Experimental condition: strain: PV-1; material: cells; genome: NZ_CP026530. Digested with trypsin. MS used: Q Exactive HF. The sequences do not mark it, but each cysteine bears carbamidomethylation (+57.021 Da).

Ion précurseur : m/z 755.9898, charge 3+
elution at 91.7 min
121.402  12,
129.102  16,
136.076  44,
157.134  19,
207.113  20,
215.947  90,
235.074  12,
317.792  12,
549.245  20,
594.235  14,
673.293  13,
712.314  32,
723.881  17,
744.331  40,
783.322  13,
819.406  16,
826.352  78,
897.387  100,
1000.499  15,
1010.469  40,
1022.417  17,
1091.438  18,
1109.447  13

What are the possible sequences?
#1 AYEHTAAYDSM(ox)IANYMNER, probability 0.99

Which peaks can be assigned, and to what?
549.245 is y4 | 712.314 is y5 | 826.352 is y6 | 897.387 is y7 | 1010.469 is y8 | 673.293 is b6 | 744.331 is b7 | 1022.417 is b9 | 1109.447 is b10 | 1091.438 is b10-H2O | 207.113 is a2 | 235.074 is internal SM(ox) | 136.076 is imm. Y

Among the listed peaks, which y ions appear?
y4, y5, y6, y7 and y8.

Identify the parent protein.
Bifunctional purine biosynthesis protein PurH (purH, B9L973, Nautilia profundicola), residues 169 to 187.

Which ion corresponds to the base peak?
The peak at m/z 897.387 comes from y7, that is, the last 7 residues (ANYMNER), charge 1+.

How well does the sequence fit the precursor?
theoretical_mz=755.9895; error=+0.4 ppm.